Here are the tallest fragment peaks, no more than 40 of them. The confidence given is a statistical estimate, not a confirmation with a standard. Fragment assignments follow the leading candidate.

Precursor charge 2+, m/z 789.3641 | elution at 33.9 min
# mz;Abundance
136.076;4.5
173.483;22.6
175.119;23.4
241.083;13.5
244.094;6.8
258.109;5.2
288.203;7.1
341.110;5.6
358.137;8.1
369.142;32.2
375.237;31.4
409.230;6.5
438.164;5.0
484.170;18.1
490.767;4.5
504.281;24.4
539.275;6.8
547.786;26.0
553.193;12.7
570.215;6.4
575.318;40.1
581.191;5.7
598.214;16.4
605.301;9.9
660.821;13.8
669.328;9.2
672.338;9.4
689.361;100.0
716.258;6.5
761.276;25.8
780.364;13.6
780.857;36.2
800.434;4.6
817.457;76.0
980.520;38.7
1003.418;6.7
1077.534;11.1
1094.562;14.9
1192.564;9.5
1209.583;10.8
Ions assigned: 136.08 = imm. Y, 175.12 = y1, 241.08 = b2, 244.09 = internal-QD, 258.11 = internal-EQ, 288.20 = y2, 358.14 = internal-QDN, 369.14 = b3, 375.24 = y3, 409.23 = y7 2+, 484.17 = b4, 490.77 = y8 2+, 504.28 = y4, 539.28 = y9-NH3 2+, 547.79 = y9 2+, 570.22 = a5, 575.32 = y5, 581.19 = b5-NH3, 598.21 = b5, 605.30 = y10 2+, 660.82 = y11-NH3 2+, 669.33 = y11 2+, 672.34 = y6-NH3, 689.36 = y6, 761.28 = b6, 780.36 = parent-H2O 2+, 780.86 = parent-NH3 2+, 800.43 = y7-NH3, 817.46 = y7, 980.52 = y8, 1003.42 = b8, 1077.53 = y9-NH3, 1094.56 = y9, 1192.56 = y10-NH3, 1209.58 = y10
Suggested sequence: [-17.0265]-QEQDNYKNAESLR - 0.99
Mods: cyclisation to pyroglutamate on the N-terminus; Explained intensity: 93%; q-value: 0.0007; Precursor neutral mass: 1576.714 Da; Residues whose order the peaks leave open: Q1-E2

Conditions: The sample was prepared from Mytilus edulis. Protease: trypsin. The mass spectrometer was Orbitrap Fusion.